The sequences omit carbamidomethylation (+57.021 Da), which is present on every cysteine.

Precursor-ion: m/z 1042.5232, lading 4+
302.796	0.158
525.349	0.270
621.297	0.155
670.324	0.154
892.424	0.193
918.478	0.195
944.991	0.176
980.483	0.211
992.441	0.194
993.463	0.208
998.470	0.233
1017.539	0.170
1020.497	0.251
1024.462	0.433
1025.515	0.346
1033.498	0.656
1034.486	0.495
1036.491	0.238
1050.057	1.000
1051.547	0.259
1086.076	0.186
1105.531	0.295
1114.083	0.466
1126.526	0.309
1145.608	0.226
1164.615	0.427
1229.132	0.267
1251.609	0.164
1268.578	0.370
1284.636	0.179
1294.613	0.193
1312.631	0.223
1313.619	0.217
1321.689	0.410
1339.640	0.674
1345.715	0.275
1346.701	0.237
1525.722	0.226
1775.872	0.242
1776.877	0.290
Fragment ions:
* 525.349 = y4
* 918.478 = y7
* 1017.539 = y8
* 1145.608 = y9
* 1345.715 = y11
* 1775.872 = y15
* 944.991 = y16++
* 1050.057 = y18++
* 1114.083 = y20++
* 1164.615 = y21++
* 1229.132 = y22++
* 1321.689 = y24++
* 992.441 = b9
* 1105.531 = b10
* 1268.578 = b11
* 1339.640 = b12
* 670.324 = b12++
* 1525.722 = b13
* 1284.636 = y23-NH3++
* 1776.877 = y15 isotope
Matches:
* VNPSQTHNNLYAWGQETGAPILTDDVSLQVFMDHLKK - 90%
Mods: none | Molecular formula: C185H284N50O58S | Precursor error: +2.5 ppm | Intensity explained: 55% | Cleavages seen: 16 of 36 | Protein's organism: Mus musculus | Precursor neutral mass: 4166.064 Da

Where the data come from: The analysed material came from Mus musculus. Recorded for this sample: strain: C57BL/6; material: jejunum enterocytes. Proteolysis was carried out with trypsin. Fragmented by HCD.